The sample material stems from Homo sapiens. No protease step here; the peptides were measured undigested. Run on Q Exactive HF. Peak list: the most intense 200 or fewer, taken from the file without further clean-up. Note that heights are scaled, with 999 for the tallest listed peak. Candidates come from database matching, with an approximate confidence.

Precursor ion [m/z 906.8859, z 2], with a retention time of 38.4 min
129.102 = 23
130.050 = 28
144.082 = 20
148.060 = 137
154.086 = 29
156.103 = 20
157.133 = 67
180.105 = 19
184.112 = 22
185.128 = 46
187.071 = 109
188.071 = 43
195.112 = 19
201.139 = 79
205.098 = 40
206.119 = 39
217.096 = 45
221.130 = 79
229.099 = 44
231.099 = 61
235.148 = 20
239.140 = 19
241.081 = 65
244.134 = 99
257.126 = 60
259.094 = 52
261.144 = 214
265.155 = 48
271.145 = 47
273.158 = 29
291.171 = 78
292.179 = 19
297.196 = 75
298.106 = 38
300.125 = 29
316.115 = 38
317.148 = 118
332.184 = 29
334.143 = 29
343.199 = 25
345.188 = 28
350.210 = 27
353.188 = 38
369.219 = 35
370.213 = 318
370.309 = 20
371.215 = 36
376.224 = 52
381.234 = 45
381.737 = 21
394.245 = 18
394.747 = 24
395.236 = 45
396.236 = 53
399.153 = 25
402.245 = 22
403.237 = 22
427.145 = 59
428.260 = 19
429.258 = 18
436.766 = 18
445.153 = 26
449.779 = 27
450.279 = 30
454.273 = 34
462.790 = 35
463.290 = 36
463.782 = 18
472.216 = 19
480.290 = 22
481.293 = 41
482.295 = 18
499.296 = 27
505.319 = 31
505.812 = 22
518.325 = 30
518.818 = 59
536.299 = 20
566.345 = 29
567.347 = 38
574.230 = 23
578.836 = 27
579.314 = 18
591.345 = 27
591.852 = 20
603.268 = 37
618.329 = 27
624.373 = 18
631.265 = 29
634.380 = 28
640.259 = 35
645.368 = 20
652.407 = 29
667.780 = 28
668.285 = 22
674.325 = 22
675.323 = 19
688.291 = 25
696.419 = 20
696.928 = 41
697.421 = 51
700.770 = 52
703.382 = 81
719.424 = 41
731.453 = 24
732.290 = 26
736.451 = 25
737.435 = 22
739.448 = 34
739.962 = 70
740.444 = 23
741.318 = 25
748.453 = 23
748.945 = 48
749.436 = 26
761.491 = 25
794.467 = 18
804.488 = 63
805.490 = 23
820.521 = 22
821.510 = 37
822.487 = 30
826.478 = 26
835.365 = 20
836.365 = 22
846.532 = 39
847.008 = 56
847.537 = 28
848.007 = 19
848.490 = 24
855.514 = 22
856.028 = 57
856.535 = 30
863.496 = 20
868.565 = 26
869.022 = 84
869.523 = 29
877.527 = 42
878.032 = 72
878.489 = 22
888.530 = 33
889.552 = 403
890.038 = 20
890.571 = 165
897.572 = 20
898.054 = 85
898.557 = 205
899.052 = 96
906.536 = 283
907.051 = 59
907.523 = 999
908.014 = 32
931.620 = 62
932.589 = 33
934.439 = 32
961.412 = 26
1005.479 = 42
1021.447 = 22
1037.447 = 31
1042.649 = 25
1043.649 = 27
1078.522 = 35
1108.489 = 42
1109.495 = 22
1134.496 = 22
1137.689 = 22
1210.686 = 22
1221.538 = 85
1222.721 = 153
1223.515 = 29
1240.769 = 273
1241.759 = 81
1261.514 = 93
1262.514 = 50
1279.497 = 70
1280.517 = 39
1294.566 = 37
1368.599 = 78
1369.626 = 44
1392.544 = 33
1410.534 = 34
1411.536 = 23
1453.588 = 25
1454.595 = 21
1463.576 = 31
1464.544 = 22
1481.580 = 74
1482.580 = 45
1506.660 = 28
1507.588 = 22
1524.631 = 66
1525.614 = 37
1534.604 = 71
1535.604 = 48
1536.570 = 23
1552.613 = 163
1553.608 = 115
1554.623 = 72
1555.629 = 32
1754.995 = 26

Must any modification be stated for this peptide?
Nope.

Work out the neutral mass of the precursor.
Taking the proton mass 1.00728 off the m/z and then multiplying by 2 gives 1811.757 Da.

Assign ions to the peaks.
y(1)-H2O at 130.05 | y(1) at 148.06 | a(2) at 231.10 | b(2)-H2O at 241.08 | b(2) at 259.09 | y(2) at 261.14 | b(3)-H2O at 298.11 | b(3) at 316.12 | y(3) at 332.18 | b(4)-H2O at 427.15 | b(4) at 445.15 | internal ARED at 472.22 | b(10)-NH3++ at 574.23 | y(6)-H2O at 631.27 | b(11)++ at 640.26 | b(13)-H2O++ at 732.29 | y(8) at 934.44 | y(9) at 1005.48 | y(10) at 1134.50 | y(11) at 1221.54 | b(11)-H2O at 1261.51 | b(11)-H2O isotope at 1262.51 | b(11) at 1279.50 | y(12) at 1368.60 | b(12)-H2O at 1392.54 | b(12) at 1410.53 | b(12) isotope at 1411.54 | a(13) at 1453.59 | a(13) isotope at 1454.60 | b(13)-H2O at 1463.58 | b(13)-NH3 at 1464.54 | b(13) at 1481.58 | b(13) isotope at 1482.58 | a(14) at 1524.63 | b(14)-H2O at 1534.60 | b(14)-H2O isotope at 1535.60 | b(14) at 1552.61 | b(14) isotope at 1553.61 | b(14) 2nd isotope at 1554.62 | b(14) 3rd isotope at 1555.63

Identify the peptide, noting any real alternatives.
EEGEFSEAREDMAALE, high, 99%

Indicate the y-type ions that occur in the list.
y1, y2, y3, y8, y9, y10, y11 and y12.